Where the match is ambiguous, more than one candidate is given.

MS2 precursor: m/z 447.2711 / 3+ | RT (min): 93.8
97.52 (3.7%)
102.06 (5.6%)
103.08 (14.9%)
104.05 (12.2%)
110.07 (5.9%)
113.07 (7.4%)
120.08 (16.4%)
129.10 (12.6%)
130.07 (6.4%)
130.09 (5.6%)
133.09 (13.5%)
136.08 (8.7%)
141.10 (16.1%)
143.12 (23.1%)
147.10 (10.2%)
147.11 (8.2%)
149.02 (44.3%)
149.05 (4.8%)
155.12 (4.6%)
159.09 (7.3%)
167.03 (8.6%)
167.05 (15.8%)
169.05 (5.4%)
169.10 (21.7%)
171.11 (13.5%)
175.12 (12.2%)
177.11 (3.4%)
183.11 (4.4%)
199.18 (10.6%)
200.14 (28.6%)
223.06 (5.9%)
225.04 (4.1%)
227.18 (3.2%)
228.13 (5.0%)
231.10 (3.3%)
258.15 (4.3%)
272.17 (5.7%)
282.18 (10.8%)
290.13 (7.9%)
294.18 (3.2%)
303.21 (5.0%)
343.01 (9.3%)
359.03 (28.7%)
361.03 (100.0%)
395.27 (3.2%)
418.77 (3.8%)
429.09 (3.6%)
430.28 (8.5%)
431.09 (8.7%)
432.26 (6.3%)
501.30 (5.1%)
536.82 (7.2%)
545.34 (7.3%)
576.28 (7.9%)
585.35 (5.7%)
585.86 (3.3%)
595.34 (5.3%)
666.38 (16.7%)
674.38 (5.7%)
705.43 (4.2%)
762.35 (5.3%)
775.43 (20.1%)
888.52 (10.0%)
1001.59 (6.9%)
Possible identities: {"VAPALITELEKR": "99%"}
PTMs: none | Formula: C60H106N16O18 | Precursor error: +3.3 ppm | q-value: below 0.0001 | Neutral mass: 1338.791 Da | Stretches of unproven order: V1-A2
Explained peaks: a_2 (143.12); y_6 (775.43); b_2 (171.11); y_1 (175.12); y_7 (888.52); y_4 (545.34); y_9++ (536.82); y_8 (1001.59); y_3 (432.26); y_10++ (585.35); y_5 (674.38); imm(E) (102.06); y_8++ (501.30); y_2 (303.21)

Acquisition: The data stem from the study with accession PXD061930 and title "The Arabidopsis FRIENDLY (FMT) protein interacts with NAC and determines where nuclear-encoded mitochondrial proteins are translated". Origin (species): Arabidopsis thaliana. The enzyme used for digestion was trypsin. MS instrument: Q Exactive Plus.